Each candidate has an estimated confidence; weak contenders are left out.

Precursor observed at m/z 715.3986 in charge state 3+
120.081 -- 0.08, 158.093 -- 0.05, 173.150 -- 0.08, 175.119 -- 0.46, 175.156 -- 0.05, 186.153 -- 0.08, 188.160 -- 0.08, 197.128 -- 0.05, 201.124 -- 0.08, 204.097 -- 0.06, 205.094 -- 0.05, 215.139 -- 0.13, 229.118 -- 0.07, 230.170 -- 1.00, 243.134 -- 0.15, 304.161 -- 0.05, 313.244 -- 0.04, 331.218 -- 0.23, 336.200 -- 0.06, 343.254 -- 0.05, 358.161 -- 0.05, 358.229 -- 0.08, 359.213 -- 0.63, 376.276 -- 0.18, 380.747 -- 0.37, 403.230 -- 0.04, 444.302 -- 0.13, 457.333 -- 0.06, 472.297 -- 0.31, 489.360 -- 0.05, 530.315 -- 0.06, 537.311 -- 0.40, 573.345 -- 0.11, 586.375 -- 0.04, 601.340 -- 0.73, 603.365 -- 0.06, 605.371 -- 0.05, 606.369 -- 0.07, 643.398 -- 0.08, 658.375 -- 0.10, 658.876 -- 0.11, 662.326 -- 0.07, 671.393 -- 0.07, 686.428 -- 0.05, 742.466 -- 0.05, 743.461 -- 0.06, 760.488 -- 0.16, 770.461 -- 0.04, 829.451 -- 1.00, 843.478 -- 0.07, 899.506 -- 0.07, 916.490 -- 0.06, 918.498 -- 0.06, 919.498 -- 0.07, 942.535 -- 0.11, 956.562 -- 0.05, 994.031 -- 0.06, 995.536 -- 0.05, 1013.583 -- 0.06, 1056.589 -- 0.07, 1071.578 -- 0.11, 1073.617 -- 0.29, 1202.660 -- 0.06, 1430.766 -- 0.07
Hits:
  [+229.1629]-EIEIDIEPTDK[+229.1629]VER 0.99
Modified residues: a TMT 6/10/11-plex tag on the N-terminus and a TMT 6/10/11-plex tag on K11 | Chemical formula: C88[13C]8H160N20[15N]2O32 | Monoisotopic mass: 2143.1778 Da | Precursor error: -1.8 ppm | Matched intensity: 79% | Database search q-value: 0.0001 | Order not fixed by the main ion series: P8-D10
Matched peaks: [(175.119, "y1"), (304.161, "y2"), (403.230, "y3"), (760.488, "y4"), (380.747, "y4(2+)"), (1073.617, "y7"), (537.311, "y7(2+)"), (1202.660, "y8"), (658.375, "y9(2+)"), (1430.766, "y10"), (359.213, "b1"), (472.297, "b2"), (601.340, "b3"), (829.451, "b5"), (942.535, "b6"), (1071.578, "b7"), (158.093, "y1-17"), (743.461, "y4-17"), (1056.589, "y7-17"), (331.218, "a1"), (444.302, "a2"), (573.345, "a3"), (201.124, "int(ID-28)"), (215.139, "int(IE-28)"), (229.118, "int(ID)"), (243.134, "int(IE)"), (358.161, "int(EID)"), (457.333, "int(K[+229.1629]V)"), (586.375, "int(K[+229.1629]VE)"), (671.393, "int(PTDK[+229.1629])"), (770.461, "int(PTDK[+229.1629]V)"), (899.506, "int(PTDK[+229.1629]VE)"), (230.170, "tag ion"), (658.876, "y9(2+) isotope")]
Apparently also in the isolation window: [+229.1629]-QTALAELVK[+229.1629], 2+, precursor 715.95. Ions: y1 376.276, b3 530.315, b4 643.398, b6 843.478, b7 956.562

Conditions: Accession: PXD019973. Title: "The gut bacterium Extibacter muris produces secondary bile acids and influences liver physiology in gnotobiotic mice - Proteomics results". Organism: Mus musculus. Sample conditions: material: liver. Proteins were subjected to digestion with trypsin. Mass spectrometer: Q Exactive HF.